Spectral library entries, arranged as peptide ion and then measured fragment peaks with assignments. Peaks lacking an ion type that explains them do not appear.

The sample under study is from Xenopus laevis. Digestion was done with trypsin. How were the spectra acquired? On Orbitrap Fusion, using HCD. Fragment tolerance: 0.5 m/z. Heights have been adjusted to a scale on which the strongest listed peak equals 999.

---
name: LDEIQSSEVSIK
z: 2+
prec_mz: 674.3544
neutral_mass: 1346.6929
mz: [129.05,147.12,201.17,229.12,260.24,347.16,358.20,443.38,471.08,662.43,665.52,749.33,750.32,877.35,878.32,990.43,991.47,1234.58]
RelativeIntensity: [626,437,748,797,183,293,999,188,196,251,218,625,304,778,403,307,187,232]
annotation: ["y1-H2O","y1","a2","b2","y2","y3","b3","a4","b4","y6","precursor-H2O++","y7","y7 isotope","y8","y8 isotope","y9","y9 isotope","y11"]
P(correct): 0.99